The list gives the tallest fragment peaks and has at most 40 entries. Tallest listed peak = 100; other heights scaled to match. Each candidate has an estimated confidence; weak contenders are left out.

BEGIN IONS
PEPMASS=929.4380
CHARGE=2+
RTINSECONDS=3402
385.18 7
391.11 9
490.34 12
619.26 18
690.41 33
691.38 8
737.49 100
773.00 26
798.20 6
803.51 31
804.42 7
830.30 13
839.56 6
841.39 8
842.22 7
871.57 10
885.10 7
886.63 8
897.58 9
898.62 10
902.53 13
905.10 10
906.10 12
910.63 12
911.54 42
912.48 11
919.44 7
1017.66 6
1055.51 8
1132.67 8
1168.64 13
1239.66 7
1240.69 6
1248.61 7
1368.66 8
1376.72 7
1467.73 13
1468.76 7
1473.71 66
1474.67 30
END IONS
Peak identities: {"391.11": "y3+ +SER", "490.34": "y4+ +V", "619.26": "y5+ +E", "690.41": "y6+ +A", "803.51": "y7+ +L", "902.53": "y8+ +V", "1017.66": "y9+ +D", "1132.67": "y10+ +D", "1376.72": "y12+ +ED", "1473.71": "y13+ +P", "737.49": "y13++", "773.00": "y14++ +A", "830.30": "y15++ +D", "385.18": "b4+", "841.39": "b8+", "1055.51": "b10+ +DV", "1168.64": "b11+ +L", "1239.66": "b12+ +A", "1368.66": "b13+ +E", "1467.73": "b14+ +V", "691.38": "y6+ 13C", "804.42": "y7+ 13C", "1240.69": "b12+ 13C", "1468.76": "b14+ 13C", "1474.67": "y13+ 13C"}
Match: VVDAPEDDDVLAEVSER
How sure: confident
Elemental formula: C77H124N20O33
Matched intensity: 74%
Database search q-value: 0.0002
Protein: Serine hydroxymethyltransferase (glyA1, D4GXG2)
Residues: 387-403
Species: Haloferax volcanii
Order not shown by the fragments: E6-D7, S15-R17

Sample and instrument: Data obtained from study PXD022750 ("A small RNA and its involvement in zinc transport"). The specimen is from Haloferax volcanii. Protease: trypsin. The instrument in this experiment was LTQ Orbitrap Velos; ions were fragmented by CID. Fragments were measured at unit resolution, so match them within 0.5 m/z.